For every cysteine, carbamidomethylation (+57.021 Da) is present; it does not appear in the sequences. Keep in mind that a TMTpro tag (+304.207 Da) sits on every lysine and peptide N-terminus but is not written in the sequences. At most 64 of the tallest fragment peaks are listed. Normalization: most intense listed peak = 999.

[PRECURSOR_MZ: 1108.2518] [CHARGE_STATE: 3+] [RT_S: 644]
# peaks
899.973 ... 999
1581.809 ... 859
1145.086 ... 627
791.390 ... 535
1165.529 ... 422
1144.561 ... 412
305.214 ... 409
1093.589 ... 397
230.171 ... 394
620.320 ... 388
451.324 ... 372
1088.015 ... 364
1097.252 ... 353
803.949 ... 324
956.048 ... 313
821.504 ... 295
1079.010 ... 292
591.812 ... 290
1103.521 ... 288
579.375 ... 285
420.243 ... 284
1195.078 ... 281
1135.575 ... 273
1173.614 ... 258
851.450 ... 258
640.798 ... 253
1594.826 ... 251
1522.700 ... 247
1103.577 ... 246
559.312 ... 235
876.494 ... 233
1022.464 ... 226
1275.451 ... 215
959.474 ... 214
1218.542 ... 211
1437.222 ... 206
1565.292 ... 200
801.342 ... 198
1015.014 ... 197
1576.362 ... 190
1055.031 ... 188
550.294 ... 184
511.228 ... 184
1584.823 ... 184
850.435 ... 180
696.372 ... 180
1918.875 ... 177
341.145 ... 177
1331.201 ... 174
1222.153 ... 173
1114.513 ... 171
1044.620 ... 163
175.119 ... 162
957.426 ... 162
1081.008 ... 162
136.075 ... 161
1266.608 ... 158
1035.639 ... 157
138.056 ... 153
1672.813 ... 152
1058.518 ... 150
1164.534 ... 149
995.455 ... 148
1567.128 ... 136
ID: DEAPYKEEEVCDTLTIELQK (confidence 0.99)
Modifications: only the fixed ones
Theoretical neutral mass: 3321.7472 Da
Bond coverage: 11 of 19
Protein match: Multiple PDZ domain protein (MPDZ, O75970)
Measured neutral mass: 3321.734 Da
Residues whose order the peaks leave open: E2-A3, P4-Y5, K6-E9, C11-T13, E17-L18
Explained peaks: imm Y (136.075) | tag ion (305.214) | b1 (420.243) | y1 (451.324) | y2 (579.375) | b3 (620.320) | y11-NH3++ (803.949) | y4 (821.504) | b9++ (850.435) | b10++ (899.973) | y6 (1035.639) | b13-H2O++ (1079.010) | b13++ (1088.015) | b14-H2O++ (1135.575) | b14++ (1144.561) | b15++ (1195.078) | y15++ (1222.153)

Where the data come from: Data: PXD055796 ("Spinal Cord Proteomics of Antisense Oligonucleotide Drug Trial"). Source organism: Homo sapiens. Sample details: run type: fraction series; material: spinal cord tissue; extract: high-pH reversed-phase peptide fraction; fraction: 55. Proteolysis was carried out with trypsin. Acquisition: HCD on Orbitrap Astral.